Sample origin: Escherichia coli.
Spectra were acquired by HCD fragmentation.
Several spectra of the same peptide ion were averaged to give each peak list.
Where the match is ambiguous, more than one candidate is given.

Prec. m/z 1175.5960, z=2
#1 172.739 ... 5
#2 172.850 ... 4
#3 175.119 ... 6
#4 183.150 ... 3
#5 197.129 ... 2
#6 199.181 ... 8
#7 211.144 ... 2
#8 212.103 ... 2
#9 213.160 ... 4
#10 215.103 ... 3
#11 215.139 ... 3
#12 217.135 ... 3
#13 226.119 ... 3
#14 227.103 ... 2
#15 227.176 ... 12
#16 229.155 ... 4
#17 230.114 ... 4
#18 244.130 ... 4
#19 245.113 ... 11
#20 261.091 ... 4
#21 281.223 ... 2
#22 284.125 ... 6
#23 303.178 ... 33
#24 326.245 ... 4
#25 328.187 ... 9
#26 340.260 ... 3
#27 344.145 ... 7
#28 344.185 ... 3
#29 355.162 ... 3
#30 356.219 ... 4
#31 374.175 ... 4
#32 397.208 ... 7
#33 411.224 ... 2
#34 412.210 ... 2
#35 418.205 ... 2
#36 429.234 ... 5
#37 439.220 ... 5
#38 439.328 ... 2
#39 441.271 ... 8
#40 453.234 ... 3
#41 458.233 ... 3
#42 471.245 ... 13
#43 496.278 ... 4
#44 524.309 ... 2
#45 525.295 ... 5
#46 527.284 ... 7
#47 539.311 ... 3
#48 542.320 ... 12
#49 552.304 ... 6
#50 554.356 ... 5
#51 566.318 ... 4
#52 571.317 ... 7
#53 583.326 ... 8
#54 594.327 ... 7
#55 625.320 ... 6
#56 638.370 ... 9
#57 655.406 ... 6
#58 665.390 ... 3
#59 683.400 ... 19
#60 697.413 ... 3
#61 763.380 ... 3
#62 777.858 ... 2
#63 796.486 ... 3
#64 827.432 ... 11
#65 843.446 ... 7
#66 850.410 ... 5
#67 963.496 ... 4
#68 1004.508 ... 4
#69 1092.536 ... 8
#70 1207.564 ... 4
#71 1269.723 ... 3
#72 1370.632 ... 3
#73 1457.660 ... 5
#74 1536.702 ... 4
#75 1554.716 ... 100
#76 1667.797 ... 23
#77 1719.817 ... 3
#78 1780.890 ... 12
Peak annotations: y1 at 175.12 | LP-CO internal at 183.15 | a2 at 199.18 | LP internal at 211.14 | VI internal at 213.16 | DV internal at 215.10 | b2 at 227.18 | y2 at 303.18 | VIL internal at 326.25 | DVI internal at 328.19 | EDV internal at 344.15 | b3 at 356.22 | y3 at 418.21 | DVIL internal at 441.27 | b4-H2O at 453.23 | b4 at 471.25 | b5-H2O at 552.30 | a6 at 655.41 | b6-H2O at 665.39 | b6 at 683.40 | y6 at 763.38 | y13 2+ at 777.86 | b7 at 796.49 | y7 at 850.41 | y8 at 963.50 | y9 at 1092.54 | y10 at 1207.56 | y11 at 1370.63 | y12 at 1457.66 | y13-H2O at 1536.70 | y13 at 1554.72 | y14 at 1667.80 | y15 at 1780.89
Suggested sequence: LLEDVILPSYDELSTMLDQR (0.99)
Modifications: none; Theoretical neutral mass: 2349.1774 Da; Share of listed intensity explained: 61%; Protein's organism: Escherichia coli; Residues the ladder does not order: T15-L17